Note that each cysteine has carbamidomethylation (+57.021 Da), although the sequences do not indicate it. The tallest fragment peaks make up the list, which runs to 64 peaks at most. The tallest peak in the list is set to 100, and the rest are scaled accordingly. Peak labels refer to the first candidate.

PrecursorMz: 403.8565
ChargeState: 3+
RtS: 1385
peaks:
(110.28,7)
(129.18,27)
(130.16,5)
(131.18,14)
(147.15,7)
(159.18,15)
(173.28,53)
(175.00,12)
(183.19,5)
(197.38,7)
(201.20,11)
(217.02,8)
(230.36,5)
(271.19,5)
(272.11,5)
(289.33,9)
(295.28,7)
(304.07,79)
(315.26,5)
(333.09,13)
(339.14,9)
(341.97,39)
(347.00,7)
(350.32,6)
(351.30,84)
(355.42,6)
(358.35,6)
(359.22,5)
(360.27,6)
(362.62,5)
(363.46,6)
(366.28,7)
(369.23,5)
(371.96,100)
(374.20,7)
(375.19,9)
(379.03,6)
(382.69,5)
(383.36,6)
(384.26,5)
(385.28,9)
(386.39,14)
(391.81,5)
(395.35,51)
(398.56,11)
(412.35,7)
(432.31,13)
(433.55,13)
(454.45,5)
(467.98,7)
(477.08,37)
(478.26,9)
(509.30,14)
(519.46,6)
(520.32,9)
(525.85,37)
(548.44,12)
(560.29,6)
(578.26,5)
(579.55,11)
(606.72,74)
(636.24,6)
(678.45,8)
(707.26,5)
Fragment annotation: y1-H2O at 129.18; y1 at 147.15; y3++ at 173.28; y7++ at 339.14; y4 at 432.31; b8++ at 433.55; y9++ at 477.08
Leading candidate: TRCDSASSTPK - 65%
Neutral mass: 1208.548 Da

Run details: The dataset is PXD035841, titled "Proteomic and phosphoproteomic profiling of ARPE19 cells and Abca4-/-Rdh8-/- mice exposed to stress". Species in the dataset: Homo sapiens and Mus musculus. The study examines proteomic and phosphoproteomic changes caused by stress and modulated by phosphodiesterase inhibitors, using SILAC-labelled ARPE19 cells and retinas of light-sensitive Abca4/Rdh8 double-knockout mice. Mouse retinas were compared after bright-light stress versus unstressed controls, and after inhibitor versus vehicle treatment. The runs here are label-free retina proteome runs from one apparent group. Recorded for this sample: genotype: Abca4-/-Rdh8-/- double knockout; material: retina. The enzyme used for digestion was trypsin. Acquisition: HCD on Orbitrap Fusion Lumos. The fragment scans are low resolution (about ±0.5 m/z).